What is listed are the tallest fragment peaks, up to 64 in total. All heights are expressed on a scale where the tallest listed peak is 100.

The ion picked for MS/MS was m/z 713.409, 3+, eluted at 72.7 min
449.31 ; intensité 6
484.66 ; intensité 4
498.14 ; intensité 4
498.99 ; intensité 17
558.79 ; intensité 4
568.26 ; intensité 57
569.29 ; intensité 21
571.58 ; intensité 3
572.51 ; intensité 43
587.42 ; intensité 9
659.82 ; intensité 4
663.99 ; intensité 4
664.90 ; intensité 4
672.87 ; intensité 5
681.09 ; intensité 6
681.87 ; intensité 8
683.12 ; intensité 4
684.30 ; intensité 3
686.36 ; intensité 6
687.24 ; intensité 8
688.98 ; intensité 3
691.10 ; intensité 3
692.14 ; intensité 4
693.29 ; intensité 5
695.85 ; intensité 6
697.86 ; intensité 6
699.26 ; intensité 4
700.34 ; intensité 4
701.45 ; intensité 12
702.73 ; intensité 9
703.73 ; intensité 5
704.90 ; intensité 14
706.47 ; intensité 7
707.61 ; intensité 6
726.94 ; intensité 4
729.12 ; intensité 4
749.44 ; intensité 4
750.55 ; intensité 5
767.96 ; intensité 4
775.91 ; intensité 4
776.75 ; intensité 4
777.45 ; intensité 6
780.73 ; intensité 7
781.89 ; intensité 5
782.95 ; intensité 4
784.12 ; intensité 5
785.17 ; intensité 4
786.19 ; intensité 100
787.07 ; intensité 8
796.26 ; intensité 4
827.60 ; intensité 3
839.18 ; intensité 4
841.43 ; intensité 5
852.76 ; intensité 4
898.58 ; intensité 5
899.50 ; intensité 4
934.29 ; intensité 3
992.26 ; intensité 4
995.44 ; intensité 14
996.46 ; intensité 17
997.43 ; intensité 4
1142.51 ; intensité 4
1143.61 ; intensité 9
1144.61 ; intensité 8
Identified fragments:
568.26  y5
995.44  y9
1142.51  y10
699.26  y13++
587.42  b1
498.99  b6++
1143.61  b7
572.51  b7++
786.19  b11++
569.29  y5 isotope
1144.61  b7 isotope
Call: (tmt)-K(tmt)PGVGVFPSQDPAQPR
Match confidence: 0.99
Mods: a TMT 6/10/11-plex tag on the N-terminus and a TMT 6/10/11-plex tag on K1
Calculated mass: 2137.2050 Da
Intensity explained: 50%

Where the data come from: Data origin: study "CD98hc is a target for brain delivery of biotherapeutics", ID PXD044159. Sample species: Homo sapiens. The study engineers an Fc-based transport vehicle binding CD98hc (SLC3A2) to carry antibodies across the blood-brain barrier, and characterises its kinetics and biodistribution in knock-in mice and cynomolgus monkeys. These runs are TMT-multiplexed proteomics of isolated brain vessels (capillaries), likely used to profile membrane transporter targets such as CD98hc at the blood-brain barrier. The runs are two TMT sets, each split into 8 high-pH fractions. Digestion of the proteins employed trypsin. The mass spectrometer used was Orbitrap Fusion, with CID as the fragmentation method. Fragment masses are of low resolution, good to about 0.5 m/z.